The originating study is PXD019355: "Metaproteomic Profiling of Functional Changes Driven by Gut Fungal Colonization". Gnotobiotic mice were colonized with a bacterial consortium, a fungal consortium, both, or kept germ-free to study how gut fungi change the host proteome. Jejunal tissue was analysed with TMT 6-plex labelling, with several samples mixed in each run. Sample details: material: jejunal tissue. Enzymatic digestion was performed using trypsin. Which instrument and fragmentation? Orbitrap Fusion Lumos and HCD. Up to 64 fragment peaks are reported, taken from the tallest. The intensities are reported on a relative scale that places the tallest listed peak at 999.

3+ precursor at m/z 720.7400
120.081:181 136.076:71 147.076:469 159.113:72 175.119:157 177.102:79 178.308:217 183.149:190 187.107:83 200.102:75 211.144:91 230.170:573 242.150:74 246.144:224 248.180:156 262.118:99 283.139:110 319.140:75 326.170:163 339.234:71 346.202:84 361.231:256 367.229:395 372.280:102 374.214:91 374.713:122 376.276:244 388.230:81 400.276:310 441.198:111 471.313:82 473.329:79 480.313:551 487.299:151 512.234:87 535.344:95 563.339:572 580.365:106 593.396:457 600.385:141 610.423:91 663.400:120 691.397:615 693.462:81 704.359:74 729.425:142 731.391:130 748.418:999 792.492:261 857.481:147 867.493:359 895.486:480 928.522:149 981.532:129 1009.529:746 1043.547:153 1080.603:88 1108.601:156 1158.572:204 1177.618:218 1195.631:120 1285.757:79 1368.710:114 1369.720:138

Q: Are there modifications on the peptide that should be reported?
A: Yes. The peptide carries the following: a TMT 6/10/11-plex tag on the N-terminus.

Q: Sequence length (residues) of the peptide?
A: Residue count: 17.

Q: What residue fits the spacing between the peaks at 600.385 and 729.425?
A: The separation is 129.040, consistent with glutamate (E) at residue mass 129.043.

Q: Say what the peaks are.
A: 175.119 [y1]; 374.214 [y3]; 487.299 [y4]; 600.385 [y5]; 729.425 [y6]; 857.481 [y7]; 928.522 [y8]; 1043.547 [y9]; 1158.572 [y10]; 1368.710 [y12]; 367.229 [b1]; 480.313 [b2]; 593.396 [b3]; 361.231 [b4²⁺]; 792.492 [b5]; 339.234 [a1]; 1080.603 [precursor²⁺]; 326.170 [int. PLD]; 441.198 [int. PLDD]; 512.234 [int. PLDDA]; 230.170 [cleaved tag]; 1369.720 [y12 M+1]

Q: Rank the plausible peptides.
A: [TMT6plex]-HLLQAPLDDAQEILQAR 0.99

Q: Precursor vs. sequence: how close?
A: We calculate m/z 720.7373, so the error is +3.7 ppm.